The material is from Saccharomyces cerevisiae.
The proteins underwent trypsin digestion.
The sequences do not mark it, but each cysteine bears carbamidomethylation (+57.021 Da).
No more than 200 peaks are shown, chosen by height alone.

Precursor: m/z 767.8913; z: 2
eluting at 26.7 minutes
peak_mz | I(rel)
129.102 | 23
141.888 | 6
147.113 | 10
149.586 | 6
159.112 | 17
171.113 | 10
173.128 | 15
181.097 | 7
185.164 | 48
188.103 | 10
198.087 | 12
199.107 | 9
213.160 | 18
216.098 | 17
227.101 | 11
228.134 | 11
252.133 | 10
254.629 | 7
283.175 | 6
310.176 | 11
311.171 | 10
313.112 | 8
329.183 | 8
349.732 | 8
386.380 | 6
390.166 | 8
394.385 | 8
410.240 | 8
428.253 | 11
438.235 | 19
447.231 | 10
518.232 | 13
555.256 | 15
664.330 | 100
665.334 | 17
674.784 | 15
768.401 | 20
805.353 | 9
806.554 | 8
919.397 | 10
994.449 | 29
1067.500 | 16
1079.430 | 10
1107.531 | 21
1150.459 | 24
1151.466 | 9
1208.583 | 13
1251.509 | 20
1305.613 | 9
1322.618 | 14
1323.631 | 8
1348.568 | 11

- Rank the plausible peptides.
  VINTLNTDPEYQK
Confidence: 0.99

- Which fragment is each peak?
  y1-18	129.102
y1	147.113
a2	185.164
int(NT-28)	188.103
int(NT-18)	198.087
int(PE-28)	199.107
b2	213.160
int(NT)	216.098
int(PE)	227.101
int(IN)	228.134
b3-17	310.176
int(INT-18)	311.171
int(INT)	329.183
int(PEY)	390.166
b4-18	410.240
b4	428.253
y3	438.235
y5	664.330
y5 isotope	665.334
y8	994.449
y9	1107.531
y10	1208.583
y11	1322.618
y11 isotope	1323.631

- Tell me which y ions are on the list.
  y1, y3, y5, y8, y9, y10 and y11.

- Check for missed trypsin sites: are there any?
  No, none.

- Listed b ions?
  b2 and b4.